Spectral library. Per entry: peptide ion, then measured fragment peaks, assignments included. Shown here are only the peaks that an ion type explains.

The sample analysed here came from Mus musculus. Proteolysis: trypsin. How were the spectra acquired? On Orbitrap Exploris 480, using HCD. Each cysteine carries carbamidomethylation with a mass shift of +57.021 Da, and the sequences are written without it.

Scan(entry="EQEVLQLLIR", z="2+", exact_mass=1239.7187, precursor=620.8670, Mz=[175.119, 240.098, 241.079, 242.150, 258.109, 288.203, 355.233, 369.140, 401.287, 468.209, 514.370, 642.430, 755.514, 854.582, 983.624], i=[491, 665, 113, 99, 160, 141, 78, 471, 194, 141, 293, 553, 1000, 444, 629], annotation=["y1", "b2-H2O", "b2-NH3", "LQ internal", "b2", "y2", "LQL internal", "b3-H2O", "y3", "b4-H2O", "y4", "y5", "y6", "y7", "y8"])
ID confidence: confident, 99%

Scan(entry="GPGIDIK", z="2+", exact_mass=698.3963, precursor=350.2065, Mz=[127.086, 129.102, 130.086, 143.118, 147.113, 155.081, 171.112, 212.103, 242.186, 260.196, 268.166, 286.139, 321.693, 375.222, 383.192, 399.225, 422.204, 488.306, 545.328], i=[1000, 469, 270, 105, 619, 381, 118, 109, 76, 772, 53, 530, 162, 140, 352, 45, 35, 57, 673], annotation=["a2", "y1-H2O", "y1-NH3", "GI-CO internal", "y1", "b2", "GI internal", "b3", "y2-H2O", "y2", "PGI internal", "GID internal", "y6(2+)", "y3", "PGID internal", "GIDI internal", "b5-H2O", "y4", "y5"])
ID confidence: confident, 99%